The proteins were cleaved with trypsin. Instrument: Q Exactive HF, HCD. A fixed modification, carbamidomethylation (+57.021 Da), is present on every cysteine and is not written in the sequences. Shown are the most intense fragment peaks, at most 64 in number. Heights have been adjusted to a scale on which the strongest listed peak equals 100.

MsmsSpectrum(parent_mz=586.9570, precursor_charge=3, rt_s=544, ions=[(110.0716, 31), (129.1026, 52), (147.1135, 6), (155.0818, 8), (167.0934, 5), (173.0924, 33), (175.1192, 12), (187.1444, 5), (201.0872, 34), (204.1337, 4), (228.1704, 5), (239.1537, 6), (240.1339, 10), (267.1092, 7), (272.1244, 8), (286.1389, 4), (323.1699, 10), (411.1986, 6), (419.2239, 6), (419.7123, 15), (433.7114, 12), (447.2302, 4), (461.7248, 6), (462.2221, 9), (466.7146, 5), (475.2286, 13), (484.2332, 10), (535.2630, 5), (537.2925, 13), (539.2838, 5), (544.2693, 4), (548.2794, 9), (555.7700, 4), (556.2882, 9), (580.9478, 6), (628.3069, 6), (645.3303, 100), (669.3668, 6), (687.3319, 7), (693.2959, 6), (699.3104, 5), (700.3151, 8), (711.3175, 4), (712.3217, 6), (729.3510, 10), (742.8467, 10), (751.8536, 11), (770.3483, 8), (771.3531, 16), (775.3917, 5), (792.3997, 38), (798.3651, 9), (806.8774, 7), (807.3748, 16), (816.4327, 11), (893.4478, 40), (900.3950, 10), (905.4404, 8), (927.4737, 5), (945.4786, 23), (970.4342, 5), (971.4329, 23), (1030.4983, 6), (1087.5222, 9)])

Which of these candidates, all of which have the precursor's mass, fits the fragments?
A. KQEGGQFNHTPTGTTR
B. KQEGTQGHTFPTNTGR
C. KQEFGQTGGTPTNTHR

Candidate B, KQEGTQGHTFPTNTGR. The matched b and y ions number 4 for A, 15 for B and 4 for C.

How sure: secure, 99%
Peak annotations: {"imm H": 110.07, "y_1": 175.12, "b_2-H2O": 239.15, "b_2-NH3": 240.13, "y_6^2+": 323.17, "b_8^2+": 433.71, "y_4": 447.23, "b_9-H2O^2+": 475.23, "b_9^2+": 484.23, "y_10-H2O^2+": 535.26, "b_5": 544.27, "y_5": 548.28, "parent-H2O^3+": 580.95, "y_6-NH3": 628.31, "y_6": 645.33, "y_13^2+": 687.33, "b_7-NH3": 712.32, "b_7": 729.35, "y_14-H2O^2+": 742.85, "y_14^2+": 751.85, "y_7": 792.40, "y_15-H2O^2+": 806.88, "y_15-NH3^2+": 807.37, "y_8": 893.45, "y_9": 1030.50, "y_10": 1087.52}
Further peaks fit a co-eluting peptide: AEAEACYQTK, charge 2, m/z 585.76; its peaks: y_1 147.11, b_2 201.09, b_3 272.12, y_4 539.28, y_5 699.31, y_6 770.35, y_8 970.43